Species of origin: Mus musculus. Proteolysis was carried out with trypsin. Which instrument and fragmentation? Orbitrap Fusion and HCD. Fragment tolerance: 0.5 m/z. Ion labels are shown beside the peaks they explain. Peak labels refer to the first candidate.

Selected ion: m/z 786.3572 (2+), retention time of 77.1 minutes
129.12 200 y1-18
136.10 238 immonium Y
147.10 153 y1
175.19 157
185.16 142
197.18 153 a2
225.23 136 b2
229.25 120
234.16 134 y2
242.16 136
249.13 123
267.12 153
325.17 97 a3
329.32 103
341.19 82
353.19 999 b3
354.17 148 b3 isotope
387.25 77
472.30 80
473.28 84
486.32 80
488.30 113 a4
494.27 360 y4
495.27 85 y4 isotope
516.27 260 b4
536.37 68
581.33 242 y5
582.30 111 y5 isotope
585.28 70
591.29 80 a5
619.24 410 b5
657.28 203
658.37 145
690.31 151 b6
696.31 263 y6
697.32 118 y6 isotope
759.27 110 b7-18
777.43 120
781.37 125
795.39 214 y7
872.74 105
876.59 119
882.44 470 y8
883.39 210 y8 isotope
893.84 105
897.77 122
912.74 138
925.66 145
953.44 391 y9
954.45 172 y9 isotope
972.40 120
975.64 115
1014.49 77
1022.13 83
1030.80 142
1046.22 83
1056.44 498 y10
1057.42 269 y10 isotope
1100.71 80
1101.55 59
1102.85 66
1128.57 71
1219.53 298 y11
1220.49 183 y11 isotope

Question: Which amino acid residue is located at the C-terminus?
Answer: Lysine, K.

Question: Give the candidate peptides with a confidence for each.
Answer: (-17.03)-QLQYCASVDSPYSK
Confidence: 0.99

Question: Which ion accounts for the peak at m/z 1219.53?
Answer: The annotation at m/z 1219.53 is y11, which stands for the last 11 residues (YCASVDSPYSK), charge 1+.

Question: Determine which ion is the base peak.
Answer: Ion b3 is the peak at m/z 353.19: the first 3 residues (QLQ), charge 1+.

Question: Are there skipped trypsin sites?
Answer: The peptide contains none.